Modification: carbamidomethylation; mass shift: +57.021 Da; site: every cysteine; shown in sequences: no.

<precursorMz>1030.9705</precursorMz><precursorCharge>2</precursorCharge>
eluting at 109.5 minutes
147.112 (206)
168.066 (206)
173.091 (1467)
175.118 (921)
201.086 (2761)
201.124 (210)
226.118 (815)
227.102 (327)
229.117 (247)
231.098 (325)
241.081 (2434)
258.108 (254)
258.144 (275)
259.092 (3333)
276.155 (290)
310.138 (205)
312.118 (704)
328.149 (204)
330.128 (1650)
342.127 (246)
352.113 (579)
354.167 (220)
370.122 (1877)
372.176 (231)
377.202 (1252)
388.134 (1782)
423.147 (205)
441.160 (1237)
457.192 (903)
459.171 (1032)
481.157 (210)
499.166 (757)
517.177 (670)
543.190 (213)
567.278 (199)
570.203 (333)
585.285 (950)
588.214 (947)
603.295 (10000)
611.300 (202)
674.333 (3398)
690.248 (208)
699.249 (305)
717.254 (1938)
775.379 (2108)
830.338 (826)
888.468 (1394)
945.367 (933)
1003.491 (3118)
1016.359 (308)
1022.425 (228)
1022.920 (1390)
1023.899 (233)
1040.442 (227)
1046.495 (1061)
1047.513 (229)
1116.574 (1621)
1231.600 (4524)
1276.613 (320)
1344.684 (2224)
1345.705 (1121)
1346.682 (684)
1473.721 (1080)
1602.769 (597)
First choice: AEEEEEIDIDLTAPETEK
Certainty: 0.99
PTMs: none; Elemental formula: C86H137N19O39; Share of listed intensity explained: 85%; Bonds covered: 15 of 17; Residues whose order the peaks leave open: A1-E2, P14-E15
Interpreted peaks:
147.112  y1
276.155  y2
377.202  y3
603.295  y5
674.333  y6
775.379  y7
888.468  y8
1003.491  y9
1116.574  y10
1231.600  y11
1344.684  y12
1473.721  y13
1602.769  y14
201.086  b2
330.128  b3
459.171  b4
588.214  b5
717.254  b6
830.338  b7
945.367  b8
258.144  y2-H2O
585.285  y5-H2O
312.118  b3-H2O
441.160  b4-H2O
570.203  b5-H2O
699.249  b6-H2O
1040.442  b9-H2O
173.091  a2
201.124  int(ID-CO)
227.102  int(PE)
229.117  int(ID)
231.098  int(ET)
241.081  int(EE-H2O)
259.092  int(EE)
310.138  int(PET-H2O)
328.149  int(PET)
354.167  int(EEI-H2O)
370.122  int(EEE-H2O)
372.176  int(EEI)
388.134  int(EEE)
457.192  int(PETE)
517.177  int(EEEE)

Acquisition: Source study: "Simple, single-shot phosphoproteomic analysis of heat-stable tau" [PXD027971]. The study's record names Macaca mulatta and Rattus norvegicus. Sample details: material: dorsolateral prefrontal cortex; time: 25.3 years of age; age group: aged; extract: heat-stable fraction, total lysate (unenriched). enzyme=trypsin. Instrument | Q Exactive.